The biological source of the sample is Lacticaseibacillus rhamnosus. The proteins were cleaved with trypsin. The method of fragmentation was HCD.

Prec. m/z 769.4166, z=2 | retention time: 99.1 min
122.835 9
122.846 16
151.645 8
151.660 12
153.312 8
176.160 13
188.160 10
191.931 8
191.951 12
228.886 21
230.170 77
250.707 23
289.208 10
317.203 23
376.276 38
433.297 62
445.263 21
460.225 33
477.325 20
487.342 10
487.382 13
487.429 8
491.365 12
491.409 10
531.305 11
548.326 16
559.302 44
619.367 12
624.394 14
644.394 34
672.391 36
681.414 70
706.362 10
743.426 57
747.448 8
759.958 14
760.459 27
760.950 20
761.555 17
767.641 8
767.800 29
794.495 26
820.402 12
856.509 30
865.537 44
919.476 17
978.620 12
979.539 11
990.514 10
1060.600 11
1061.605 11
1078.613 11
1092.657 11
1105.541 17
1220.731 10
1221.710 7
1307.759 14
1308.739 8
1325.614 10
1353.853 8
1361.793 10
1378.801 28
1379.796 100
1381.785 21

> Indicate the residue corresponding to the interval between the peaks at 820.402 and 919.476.
Measured gap 99.074 versus residue mass 99.068: a match to valine (V).

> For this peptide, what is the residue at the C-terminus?
It is lysine (K).

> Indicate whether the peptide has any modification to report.
Yes, it carries a TMT 6/10/11-plex tag on the N-terminus, deamidation on N8 and a TMT 6/10/11-plex tag on K10.

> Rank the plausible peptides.
1. (tmt)-DDVFNVAN(deam)GK(tmt) (confidence 0.99)

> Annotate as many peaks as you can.
376.28 y1; 433.30 y2; 548.33 y3; 619.37 y4; 979.54 y7; 1078.61 y8; 460.23 b2; 559.30 b3; 706.36 b4; 820.40 b5; 919.48 b6; 990.51 b7; 1105.54 b8; 317.20 a1; 531.31 a3; 230.17 whole tag

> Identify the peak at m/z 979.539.
Ion y7 is the peak at m/z 979.539: the last 7 residues (FNVANGK), charge 1+.

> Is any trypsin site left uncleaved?
No missed cleavages.